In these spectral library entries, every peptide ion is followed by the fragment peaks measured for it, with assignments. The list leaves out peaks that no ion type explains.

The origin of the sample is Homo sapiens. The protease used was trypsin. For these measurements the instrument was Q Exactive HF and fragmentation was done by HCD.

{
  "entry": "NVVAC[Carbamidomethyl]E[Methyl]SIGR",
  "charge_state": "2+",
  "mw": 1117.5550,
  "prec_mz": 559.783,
  "x": [86.097, 87.056, 112.087, 143.118, 171.113, 171.149, 175.119, 186.124, 199.144, 201.123, 214.118, 232.141, 258.145, 313.187, 432.257, 735.345, 806.382, 905.451],
  "rel_int": [297, 48, 38, 67, 44, 78, 162, 999, 40, 44, 483, 55, 35, 141, 119, 200, 457, 488],
  "annotation": ["L/I immonium", "a1", "R-NH3 immonium", "int. VA-CO", "int. VA", "int. VV-CO", "y1", "a2", "int. VV", "int. SI", "b2", "y2", "int. SIG", "b3", "y4", "y6", "y7", "y8"]
}
Posterior probability: 0.90

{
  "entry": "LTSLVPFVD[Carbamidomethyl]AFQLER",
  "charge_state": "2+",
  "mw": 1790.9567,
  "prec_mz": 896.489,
  "x": [175.118, 185.165, 187.144, 197.128, 201.123, 213.160, 215.139, 217.134, 245.128, 282.180, 284.160, 300.191, 302.171, 344.196, 387.259, 397.244, 401.240, 415.255, 486.332, 496.314, 514.323, 587.279, 639.827, 763.411, 935.459, 1034.531, 1181.597, 1261.613, 1278.648, 1377.718],
  "rel_int": [26, 23, 20, 27, 39, 36, 38, 34, 39, 16, 200, 32, 84, 21, 51, 100, 47, 48, 31, 34, 24, 20, 49, 20, 66, 68, 37, 21, 999, 55],
  "annotation": ["y1", "int. LV-CO", "a2", "b2-H2O", "int. SL", "int. LV", "b2", "int. PF-CO", "int. PF", "int. SLV-H2O", "b3-H2O", "int. SLV", "b3", "int. VPF", "a4", "b4-H2O", "int. TSLV", "b4", "a5", "b5-H2O", "b5", "int. PFVD[Carbamidomethyl]A", "y10 2+", "y6", "y7", "y8", "y9", "y10-NH3", "y10", "y11"]
}
Posterior probability: 0.85